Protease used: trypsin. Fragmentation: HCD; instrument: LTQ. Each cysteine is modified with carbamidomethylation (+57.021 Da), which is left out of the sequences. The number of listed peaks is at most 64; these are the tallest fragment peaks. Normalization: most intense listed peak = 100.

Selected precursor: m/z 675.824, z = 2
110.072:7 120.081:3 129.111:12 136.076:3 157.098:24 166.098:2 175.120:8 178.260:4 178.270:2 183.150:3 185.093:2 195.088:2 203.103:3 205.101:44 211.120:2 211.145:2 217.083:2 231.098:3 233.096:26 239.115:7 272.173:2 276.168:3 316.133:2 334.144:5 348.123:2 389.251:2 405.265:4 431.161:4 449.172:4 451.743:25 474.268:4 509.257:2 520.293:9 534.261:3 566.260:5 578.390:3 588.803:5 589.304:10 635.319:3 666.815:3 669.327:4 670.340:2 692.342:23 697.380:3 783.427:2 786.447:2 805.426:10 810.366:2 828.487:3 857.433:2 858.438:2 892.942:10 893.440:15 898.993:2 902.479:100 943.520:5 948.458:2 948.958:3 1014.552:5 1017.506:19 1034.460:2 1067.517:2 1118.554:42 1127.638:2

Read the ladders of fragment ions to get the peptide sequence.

Since the precursor at m/z 675.824 has charge 2+, its neutral mass is 1349.633 Da.

y-ion series, C-terminus onward, starting at 19.018 (water plus a proton):
y1 175.120: +156.102 = R
y2 276.168: +101.048 = T
y3 389.251: +113.083 = L/I
y4 520.293: +131.042 = M
y5 635.319: +115.026 = D
y6 692.342: +57.023 = G
y7 805.426: +113.084 = L/I
y8 902.479: +97.053 = P
y9 1017.506: +115.027 = D
y10 1118.554: +101.048 = T
From the last y ion up to MH+: 232.09 = a gap (could be M + T, in either order)

b series, read from the N-terminus, beginning at a proton (1.007):
b2 233.096: +232.089 = a gap (could be M + T, in either order)
b3 334.144: +101.048 = T
b4 449.172: +115.028 = D

Putting the steps together: <232.089>TDPLGDMLTR. This is not a full sequence. Mass does not tell L from I, so L stands for either.

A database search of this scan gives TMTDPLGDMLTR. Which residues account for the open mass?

TM accounts for the 232.089 gap (calc. 232.088).
Calculated mass 1349.632 Da; observed 1349.633 Da.

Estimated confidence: 99%
Matched peaks: {"y1": 175.120, "int. PL-28": 183.150, "a2": 205.101, "int. PL": 211.145, "int. TD": 217.083, "b2": 233.096, "y2": 276.168, "b3-18": 316.133, "b3": 334.144, "int. MTD": 348.123, "y3": 389.251, "b4-18": 431.161, "b4": 449.172, "y8^2": 451.743, "y9^2": 509.257, "y4": 520.293, "y5": 635.319, "prec-18^2": 666.815, "y6": 692.342, "y7": 805.426, "y8": 902.479, "y9": 1017.506, "y10": 1118.554}